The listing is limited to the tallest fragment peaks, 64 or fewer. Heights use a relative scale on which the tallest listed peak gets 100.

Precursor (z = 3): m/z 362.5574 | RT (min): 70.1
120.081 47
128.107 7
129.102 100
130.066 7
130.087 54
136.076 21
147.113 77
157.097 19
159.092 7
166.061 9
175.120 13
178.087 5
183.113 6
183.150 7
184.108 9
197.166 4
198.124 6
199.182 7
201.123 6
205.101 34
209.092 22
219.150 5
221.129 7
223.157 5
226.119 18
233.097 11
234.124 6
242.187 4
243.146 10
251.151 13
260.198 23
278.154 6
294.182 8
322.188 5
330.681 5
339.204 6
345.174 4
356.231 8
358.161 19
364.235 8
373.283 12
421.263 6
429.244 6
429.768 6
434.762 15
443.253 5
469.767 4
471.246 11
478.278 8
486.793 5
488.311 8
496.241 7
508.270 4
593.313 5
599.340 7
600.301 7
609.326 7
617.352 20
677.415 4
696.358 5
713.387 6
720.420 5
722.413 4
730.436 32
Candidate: LNKIEDLLK
Confidence: 99%
Theoretical neutral mass: 1084.6492 Da | Mass error: +1.1 ppm | Matched intensity: 50% | Bond coverage: 8 of 8 | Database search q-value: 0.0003 | Stretches of unproven order: none
Explained peaks: 129.102 [y1-H2O], 147.113 [y1], 130.087 [y1-NH3], 730.436 [y6], 260.198 [y2], 617.352 [y5], 358.161 [internal IED], 373.283 [y3], 471.246 [internal IEDL], 478.278 [y8-NH3++], 488.311 [y4], 356.231 [b3], 599.340 [y5-H2O], 713.387 [b6], 421.263 [y7-NH3++], 339.204 [b3-NH3], 429.768 [y7++], 486.793 [y8++], 696.358 [b6-NH3], 242.187 [y2-H2O]

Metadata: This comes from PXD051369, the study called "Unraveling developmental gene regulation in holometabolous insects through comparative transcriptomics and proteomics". Biological source: Bombyx mori. The sample: material: whole animal; time: pupa, day 3 post-pupation; stage: pupa. Digestion: trypsin. Setup: Orbitrap Exploris 480, HCD.